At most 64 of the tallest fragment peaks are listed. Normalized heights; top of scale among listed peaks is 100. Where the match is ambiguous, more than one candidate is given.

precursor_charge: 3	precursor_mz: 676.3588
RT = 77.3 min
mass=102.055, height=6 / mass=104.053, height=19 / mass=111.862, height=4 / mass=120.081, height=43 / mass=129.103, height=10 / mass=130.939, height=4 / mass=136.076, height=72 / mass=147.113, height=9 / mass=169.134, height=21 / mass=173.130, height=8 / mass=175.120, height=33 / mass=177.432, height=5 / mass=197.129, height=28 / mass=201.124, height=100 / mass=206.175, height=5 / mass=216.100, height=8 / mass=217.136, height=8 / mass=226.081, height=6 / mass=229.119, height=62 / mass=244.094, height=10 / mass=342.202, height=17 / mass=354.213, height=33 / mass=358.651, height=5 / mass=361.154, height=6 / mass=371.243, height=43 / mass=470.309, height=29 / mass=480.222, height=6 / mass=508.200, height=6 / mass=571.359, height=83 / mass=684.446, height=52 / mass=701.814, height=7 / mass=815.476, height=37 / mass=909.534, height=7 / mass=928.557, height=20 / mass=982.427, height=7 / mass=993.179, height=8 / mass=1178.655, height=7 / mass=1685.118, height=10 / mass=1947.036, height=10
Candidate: DLLYTNESYLMLTVPVR
Confidence: 0.99
Modified residues: none; Formula: C92H147N21O28S; Calculated mass: 2026.0445 Da; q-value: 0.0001; From protein: Uncharacterized protein (FUT82_10520, A0A0B7GZN1); Position in protein: 74-90; Neutral mass: 2026.055 Da; Stretches of unproven order: D1-L2, Y4-E7, S8-Y9, P15-V16
Ions assigned: 175.120 -> y(1), 371.243 -> y(3), 470.309 -> y(4), 571.359 -> y(5), 684.446 -> y(6), 815.476 -> y(7), 928.557 -> y(8), 1178.655 -> y(10), 229.119 -> b(2), 342.202 -> b(3), 354.213 -> y(3)-NH3, 201.124 -> a(2), 169.134 -> int(VP-CO), 197.129 -> int(VP), 216.100 -> int(TN), 226.081 -> int(NE-H2O), 244.094 -> int(NE), 102.055 -> immonium E, 104.053 -> immonium M, 136.076 -> immonium Y

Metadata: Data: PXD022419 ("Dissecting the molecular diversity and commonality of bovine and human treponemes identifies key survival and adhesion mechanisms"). Recorded for this sample: material: cell pellet. Enzymatic digestion was performed using trypsin. MS/MS acquired on Q Exactive.